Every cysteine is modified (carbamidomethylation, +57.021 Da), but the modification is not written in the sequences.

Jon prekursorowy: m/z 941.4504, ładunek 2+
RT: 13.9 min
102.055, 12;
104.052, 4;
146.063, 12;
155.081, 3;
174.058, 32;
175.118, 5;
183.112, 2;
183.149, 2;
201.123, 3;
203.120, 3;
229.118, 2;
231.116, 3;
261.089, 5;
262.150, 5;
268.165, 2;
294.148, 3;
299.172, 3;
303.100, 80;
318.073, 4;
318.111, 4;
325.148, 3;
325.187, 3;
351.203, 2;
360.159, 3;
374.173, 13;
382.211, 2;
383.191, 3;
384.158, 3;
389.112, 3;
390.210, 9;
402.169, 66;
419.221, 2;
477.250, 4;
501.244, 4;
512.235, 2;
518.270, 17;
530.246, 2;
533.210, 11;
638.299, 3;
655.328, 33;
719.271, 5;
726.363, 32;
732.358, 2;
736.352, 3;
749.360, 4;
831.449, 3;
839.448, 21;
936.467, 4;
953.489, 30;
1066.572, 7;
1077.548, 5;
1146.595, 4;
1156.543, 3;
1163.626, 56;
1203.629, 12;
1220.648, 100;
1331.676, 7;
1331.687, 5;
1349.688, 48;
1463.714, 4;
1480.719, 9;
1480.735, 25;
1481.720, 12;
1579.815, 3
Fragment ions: 102.055 -> immonium E; 104.052 -> immonium M; 146.063 -> a1; 155.081 -> internal-GP; 174.058 -> b1; 175.118 -> y1; 201.123 -> internal-EV-CO; 203.120 -> internal-VM-CO; 229.118 -> internal-EV; 231.116 -> internal-VM; 261.089 -> internal-ME; 262.150 -> y2; 268.165 -> internal-GPL; 299.172 -> internal-NLA; 303.100 -> b2; 318.111 -> internal-MEG; 325.187 -> internal-PLN; 360.159 -> internal-EVM; 374.173 -> a3; 382.211 -> internal-GPLN; 384.158 -> b3-H2O; 390.210 -> y3; 402.169 -> b3; 477.250 -> y8²⁺; 501.244 -> y4-NH3; 518.270 -> y4; 533.210 -> b4; 638.299 -> y5-NH3; 655.328 -> y5; 719.271 -> b6; 726.363 -> y6; 732.358 -> y13-NH3²⁺; 839.448 -> y7; 936.467 -> y8-NH3; 953.489 -> y8; 1066.572 -> y9; 1146.595 -> y10-NH3; 1156.543 -> b10; 1163.626 -> y10; 1203.629 -> y11-NH3; 1220.648 -> y11; 1331.687 -> y12-H2O; 1349.688 -> y12; 1463.714 -> y13-NH3; 1480.735 -> y13; 1579.815 -> y14
Peptide matches:
* [Acetyl]-MEVMEGPLNLAHQQSR | almost certain
Calculated mass: 1880.8873 Da; Intensity explained: 91%; Cleavages seen: 15 of 15; Neutral mass: 1880.886 Da

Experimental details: Sample details: material: cells. Digested with trypsin. Source instrument: Orbitrap Fusion Lumos.